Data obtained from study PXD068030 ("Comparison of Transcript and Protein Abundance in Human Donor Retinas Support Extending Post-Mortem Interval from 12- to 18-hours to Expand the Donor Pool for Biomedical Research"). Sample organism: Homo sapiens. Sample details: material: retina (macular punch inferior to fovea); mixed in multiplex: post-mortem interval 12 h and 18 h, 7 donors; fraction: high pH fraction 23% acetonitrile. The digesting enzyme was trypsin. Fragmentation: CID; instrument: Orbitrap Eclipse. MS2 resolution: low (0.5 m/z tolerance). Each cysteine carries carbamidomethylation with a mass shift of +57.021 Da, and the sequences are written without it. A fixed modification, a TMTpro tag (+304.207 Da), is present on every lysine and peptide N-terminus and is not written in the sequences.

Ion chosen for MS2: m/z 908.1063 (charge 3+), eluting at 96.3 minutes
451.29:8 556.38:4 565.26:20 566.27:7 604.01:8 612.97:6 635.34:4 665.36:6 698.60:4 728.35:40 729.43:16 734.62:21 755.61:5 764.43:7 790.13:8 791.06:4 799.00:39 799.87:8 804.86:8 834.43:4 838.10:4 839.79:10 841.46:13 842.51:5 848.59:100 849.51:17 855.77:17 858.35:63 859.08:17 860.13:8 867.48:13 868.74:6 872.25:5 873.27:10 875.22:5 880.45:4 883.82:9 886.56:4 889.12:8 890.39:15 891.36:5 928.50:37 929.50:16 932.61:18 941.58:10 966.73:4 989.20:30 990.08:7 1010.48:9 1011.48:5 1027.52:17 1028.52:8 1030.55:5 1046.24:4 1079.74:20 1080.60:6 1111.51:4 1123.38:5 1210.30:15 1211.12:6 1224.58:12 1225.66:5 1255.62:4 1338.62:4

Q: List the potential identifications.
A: GCIEMDTLNEEVVSLYNFER 99%

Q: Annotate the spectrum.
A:
y3	451.29
y4	565.26
y4+i	566.27
b3	635.34
y5	728.35
y5+i	729.43
b10^2	734.62
b4	764.43
b11-H2O^2	790.13
b11^2	799.00
y6	841.46
y6+i	842.51
b12^2	848.59
a5	867.48
y7	928.50
y7+i	929.50
b14-H2O^2	932.61
b14^2	941.58
b15-H2O^2	989.20
b6	1010.48
b6+i	1011.48
y8	1027.52
y8+i	1028.52
b16^2	1079.74
b7	1111.51
b18^2	1210.30
b8	1224.58
b8+i	1225.66
y10	1255.62
b9	1338.62